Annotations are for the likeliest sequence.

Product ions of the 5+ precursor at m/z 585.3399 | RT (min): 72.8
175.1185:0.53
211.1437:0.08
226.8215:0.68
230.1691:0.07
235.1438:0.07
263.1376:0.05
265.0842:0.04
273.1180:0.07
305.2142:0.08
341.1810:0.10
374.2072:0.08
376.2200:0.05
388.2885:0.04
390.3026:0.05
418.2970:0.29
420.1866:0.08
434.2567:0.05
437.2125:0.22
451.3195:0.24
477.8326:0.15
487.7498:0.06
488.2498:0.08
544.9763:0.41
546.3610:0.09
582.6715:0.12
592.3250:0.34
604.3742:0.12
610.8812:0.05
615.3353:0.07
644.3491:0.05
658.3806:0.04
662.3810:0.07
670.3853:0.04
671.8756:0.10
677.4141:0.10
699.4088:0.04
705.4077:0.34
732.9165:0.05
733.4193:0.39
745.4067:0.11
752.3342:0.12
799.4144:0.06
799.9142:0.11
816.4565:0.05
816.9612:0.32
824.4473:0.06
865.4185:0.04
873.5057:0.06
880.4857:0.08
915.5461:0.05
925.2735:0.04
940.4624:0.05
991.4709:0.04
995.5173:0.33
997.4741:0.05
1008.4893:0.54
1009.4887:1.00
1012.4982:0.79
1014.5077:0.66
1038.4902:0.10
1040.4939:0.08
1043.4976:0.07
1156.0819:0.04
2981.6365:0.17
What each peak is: 451.3195 y1 +K[TMTpro], 477.8326 y3++ +AK[TMTpro], 546.3610 y4++ +H, 610.8812 y5++ +E, 732.9165 y7++ +ED, 816.9612 y9++ +PA, 544.9763 y9+++, 873.5057 y10++ +L, 582.6715 y10+++, 434.2567 b1 +[TMTpro]-E, 592.3250 b3 +TG, 705.4077 b4 +I, 915.5461 b6 +PL, 677.4141 a4, 374.2072 PLY internal, 376.2200 LYV internal, 305.2142 cleaved tag
Rank 1: [TMTpro]-ETGIPLYVLPAEDEHAK[TMTpro]K[TMTpro]
Confidence: very strong, 99%
Modified residues: a TMTpro tag on the N-terminus, a TMTpro tag on K17 and a TMTpro tag on K18
Elemental formula: C115[13C]21H219N25[15N]6O38
Calculated mass: 2921.6684 Da
Precursor mass error: -1.8 ppm
Share of listed intensity explained: 24%
Cleavages seen: 11 of 17
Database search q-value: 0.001
Protein: Uncharacterized protein (Bd0991, Q6MP73)
Protein positions: 144-161
Observed mass: 2921.663 Da
Order taken from the database: T2-G3, P5-L6, Y7-V8, P10-A11, E12-D13, A16-K17

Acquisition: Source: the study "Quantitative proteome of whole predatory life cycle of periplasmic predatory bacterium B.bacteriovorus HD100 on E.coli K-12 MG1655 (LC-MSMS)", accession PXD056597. Sample origin: Bdellovibrio bacteriovorus HD100. Proteins were cut into peptides with trypsin. MS instrument: Orbitrap Fusion Lumos.